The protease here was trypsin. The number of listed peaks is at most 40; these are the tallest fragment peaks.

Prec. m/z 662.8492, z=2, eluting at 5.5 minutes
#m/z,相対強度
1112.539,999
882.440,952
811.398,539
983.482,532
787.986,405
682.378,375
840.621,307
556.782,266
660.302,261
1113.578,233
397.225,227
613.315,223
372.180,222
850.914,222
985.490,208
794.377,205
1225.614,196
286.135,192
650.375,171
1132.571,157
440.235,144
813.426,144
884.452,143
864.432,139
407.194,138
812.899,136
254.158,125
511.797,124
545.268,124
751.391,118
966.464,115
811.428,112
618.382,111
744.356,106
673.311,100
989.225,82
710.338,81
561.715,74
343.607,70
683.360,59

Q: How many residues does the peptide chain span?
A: It contains 11 residues.

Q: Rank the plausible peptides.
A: VLETAEEIQHR
ID confidence: 99%

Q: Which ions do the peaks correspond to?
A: 440.24 = y3; 811.40 = y6; 882.44 = y7; 983.48 = y8; 1112.54 = y9; 1225.61 = y10; 613.32 = y10++; 794.38 = y6-NH3; 864.43 = y7-H2O; 966.46 = y8-NH3; 1132.57 = b10-H2O

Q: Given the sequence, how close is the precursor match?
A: Theoretical m/z 662.8464; mass error +4.2 ppm.